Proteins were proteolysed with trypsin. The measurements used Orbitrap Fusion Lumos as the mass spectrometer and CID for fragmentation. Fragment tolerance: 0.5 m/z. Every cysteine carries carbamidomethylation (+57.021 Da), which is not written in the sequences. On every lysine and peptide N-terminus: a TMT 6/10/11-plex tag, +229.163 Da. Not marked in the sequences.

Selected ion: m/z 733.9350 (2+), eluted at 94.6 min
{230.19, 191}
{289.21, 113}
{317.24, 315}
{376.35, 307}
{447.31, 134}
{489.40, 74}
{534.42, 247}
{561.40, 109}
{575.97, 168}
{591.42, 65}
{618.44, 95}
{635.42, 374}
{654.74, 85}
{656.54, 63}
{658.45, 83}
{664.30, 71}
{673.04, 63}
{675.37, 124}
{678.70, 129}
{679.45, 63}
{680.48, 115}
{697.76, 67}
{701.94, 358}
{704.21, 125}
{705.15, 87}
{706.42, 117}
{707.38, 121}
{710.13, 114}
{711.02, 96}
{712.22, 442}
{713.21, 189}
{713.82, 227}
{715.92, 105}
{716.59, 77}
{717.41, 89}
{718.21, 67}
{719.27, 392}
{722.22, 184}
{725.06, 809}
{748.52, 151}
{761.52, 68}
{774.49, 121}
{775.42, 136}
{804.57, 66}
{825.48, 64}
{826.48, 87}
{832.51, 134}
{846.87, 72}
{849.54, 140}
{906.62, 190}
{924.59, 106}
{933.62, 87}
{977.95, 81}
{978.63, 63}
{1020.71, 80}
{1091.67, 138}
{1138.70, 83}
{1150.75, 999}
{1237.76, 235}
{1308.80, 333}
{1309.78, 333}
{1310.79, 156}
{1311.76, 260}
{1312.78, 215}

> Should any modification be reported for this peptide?
Negative.

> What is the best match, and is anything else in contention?
SPFGTITSAK
Chance of being right: 99%
Competing matches: none

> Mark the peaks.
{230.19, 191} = ?
{289.21, 113} = a1
{317.24, 315} = b1
{376.35, 307} = y1
{447.31, 134} = y2
{489.40, 74} = ?
{534.42, 247} = y3
{561.40, 109} = b3
{575.97, 168} = y9^2+
{591.42, 65} = ?
{618.44, 95} = b4
{635.42, 374} = y4
{654.74, 85} = ?
{656.54, 63} = ?
{658.45, 83} = ?
{664.30, 71} = ?
{673.04, 63} = ?
{675.37, 124} = ?
{678.70, 129} = ?
{679.45, 63} = ?
{680.48, 115} = ?
{697.76, 67} = ?
{701.94, 358} = ?
{704.21, 125} = ?
{705.15, 87} = ?
{706.42, 117} = ?
{707.38, 121} = ?
{710.13, 114} = ?
{711.02, 96} = ?
{712.22, 442} = ?
{713.21, 189} = ?
{713.82, 227} = ?
{715.92, 105} = ?
{716.59, 77} = ?
{717.41, 89} = ?
{718.21, 67} = ?
{719.27, 392} = ?
{722.22, 184} = ?
{725.06, 809} = precursor-H2O^2+
{748.52, 151} = y5
{761.52, 68} = ?
{774.49, 121} = ?
{775.42, 136} = ?
{804.57, 66} = a6
{825.48, 64} = ?
{826.48, 87} = ?
{832.51, 134} = b6
{846.87, 72} = ?
{849.54, 140} = y6
{906.62, 190} = y7
{924.59, 106} = ?
{933.62, 87} = b7
{977.95, 81} = ?
{978.63, 63} = ?
{1020.71, 80} = b8
{1091.67, 138} = b9
{1138.70, 83} = ?
{1150.75, 999} = y9
{1237.76, 235} = ?
{1308.80, 333} = ?
{1309.78, 333} = ?
{1310.79, 156} = ?
{1311.76, 260} = ?
{1312.78, 215} = ?